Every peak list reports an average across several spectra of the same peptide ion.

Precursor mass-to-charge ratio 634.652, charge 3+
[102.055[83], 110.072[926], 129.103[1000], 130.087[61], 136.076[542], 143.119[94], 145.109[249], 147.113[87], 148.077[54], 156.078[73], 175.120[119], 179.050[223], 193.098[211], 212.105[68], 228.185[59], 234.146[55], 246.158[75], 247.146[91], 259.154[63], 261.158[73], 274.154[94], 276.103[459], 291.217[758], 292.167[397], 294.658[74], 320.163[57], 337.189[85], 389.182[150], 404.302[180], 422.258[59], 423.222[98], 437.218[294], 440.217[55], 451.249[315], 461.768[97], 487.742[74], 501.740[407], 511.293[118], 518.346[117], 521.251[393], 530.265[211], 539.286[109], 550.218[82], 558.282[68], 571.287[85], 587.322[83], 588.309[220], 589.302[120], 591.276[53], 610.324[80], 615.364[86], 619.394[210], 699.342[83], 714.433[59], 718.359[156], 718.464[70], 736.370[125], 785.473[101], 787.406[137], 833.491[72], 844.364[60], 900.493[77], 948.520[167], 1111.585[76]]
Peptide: [iTRAQ4plex]-EDISFHEIAQHC[Carbamidomethyl]K[iTRAQ4plex]
Confidence in the match: almost certain, 99%
Could also be: nothing close
Modifications: an iTRAQ 4-plex tag on the N-terminus, carbamidomethylation on C12 and an iTRAQ 4-plex tag on K13
Calculated mass: 1900.9345 Da
Intensity explained: 41%
Labelled peaks:
- immonium H, 110.07
- y1, 291.22
- b7++, 501.74
- y2, 451.25
- b6++, 437.22
- intact tag, 145.11
- y3, 588.31
- b5-H2O, 718.36
- b2, 389.18
- y5, 787.41
- b5, 736.37
- b4, 589.30
- b1, 274.15
- b4-H2O, 571.29
- immonium E, 102.06
- y4-NH3, 699.34
- y6, 900.49
- a1, 246.16
- y3++, 294.66
- b8++, 558.28

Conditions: The sample is from Plasmodium falciparum. Precursors were fragmented using HCD.